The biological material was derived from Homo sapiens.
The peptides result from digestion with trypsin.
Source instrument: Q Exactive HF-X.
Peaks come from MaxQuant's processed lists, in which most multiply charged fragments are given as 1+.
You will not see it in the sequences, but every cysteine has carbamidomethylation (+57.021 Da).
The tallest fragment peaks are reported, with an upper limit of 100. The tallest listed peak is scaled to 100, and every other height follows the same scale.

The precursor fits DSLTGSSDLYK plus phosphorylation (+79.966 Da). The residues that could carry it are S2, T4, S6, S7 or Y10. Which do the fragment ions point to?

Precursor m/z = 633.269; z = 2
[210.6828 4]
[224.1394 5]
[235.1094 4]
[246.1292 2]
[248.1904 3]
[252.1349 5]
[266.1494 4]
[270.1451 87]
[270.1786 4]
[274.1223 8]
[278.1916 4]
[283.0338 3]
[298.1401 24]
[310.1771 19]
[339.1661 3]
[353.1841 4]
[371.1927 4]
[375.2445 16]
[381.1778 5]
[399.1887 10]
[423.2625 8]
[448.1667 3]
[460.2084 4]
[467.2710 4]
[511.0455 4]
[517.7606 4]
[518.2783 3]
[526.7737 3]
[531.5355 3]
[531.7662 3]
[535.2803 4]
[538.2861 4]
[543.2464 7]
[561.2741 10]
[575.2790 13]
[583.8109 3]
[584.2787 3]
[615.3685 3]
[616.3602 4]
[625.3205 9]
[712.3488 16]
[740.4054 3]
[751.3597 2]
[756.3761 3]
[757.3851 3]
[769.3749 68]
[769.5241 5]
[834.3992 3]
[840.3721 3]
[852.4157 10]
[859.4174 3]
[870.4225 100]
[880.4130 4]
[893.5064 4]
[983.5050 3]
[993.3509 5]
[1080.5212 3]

With the modification on S2 there is a fit to b2 at 283.0338, y8 at 870.4225 and y9 at 983.5050; with it on T4 there is not. Supporting ion data: y6 at 712.3488, y7 at 769.3749 and y8 at 870.4225. Fit: S2, not S6. The site that agrees with y6 at 712.3488, y7 at 769.3749 and y8 at 870.4225 is S2 and not S7. Position of the modification: S2. Written out: DS(ph)LTGSSDLYK.

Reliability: 99%
Fragment assignments: 310.1771 is y2 | 423.2625 is y3 | 538.2861 is y4 | 625.3205 is y5 | 712.3488 is y6 | 769.3749 is y7 | 870.4225 is y8 | 983.5050 is y9 | 283.0338 is b2 | 751.3597 is y7-H2O | 852.4157 is y8-H2O | 526.7737 is y10-H3PO4++ | 298.1401 is b3-H3PO4 | 399.1887 is b4-H3PO4 | 543.2464 is b6-H3PO4 | 584.2787 is parent-H3PO4++